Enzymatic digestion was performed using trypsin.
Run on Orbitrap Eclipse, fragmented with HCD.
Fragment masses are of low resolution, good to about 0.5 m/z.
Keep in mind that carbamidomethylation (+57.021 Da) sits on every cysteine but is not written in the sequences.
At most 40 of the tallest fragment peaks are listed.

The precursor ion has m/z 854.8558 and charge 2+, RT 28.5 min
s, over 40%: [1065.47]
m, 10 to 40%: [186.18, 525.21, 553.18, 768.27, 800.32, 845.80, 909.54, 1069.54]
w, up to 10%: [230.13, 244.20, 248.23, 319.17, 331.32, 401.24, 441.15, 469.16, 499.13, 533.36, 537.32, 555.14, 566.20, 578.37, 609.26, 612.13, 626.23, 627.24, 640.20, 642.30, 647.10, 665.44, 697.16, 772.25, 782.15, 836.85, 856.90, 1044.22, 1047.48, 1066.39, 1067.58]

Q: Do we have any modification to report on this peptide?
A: Yes, specifically cyclisation to pyroglutamate on the N-terminus.

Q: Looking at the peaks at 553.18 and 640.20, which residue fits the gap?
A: Taking the difference yields 87.02, in agreement with serine (S), residue mass 87.03.

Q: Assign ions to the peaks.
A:
p-H2O²⁺	845.80
y9	909.54
b7	800.32
b5	553.18
y10	1069.54
a5	525.21
b6	640.20
y2	248.23
y7	665.44
y6	578.37
a7	772.25
y3	319.17
y2-H2O	230.13

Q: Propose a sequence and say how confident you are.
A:
* (pyro)-QSCGHSCPFSSTAATK	0.99

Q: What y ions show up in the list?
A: y2, y3, y6, y7, y9 and y10.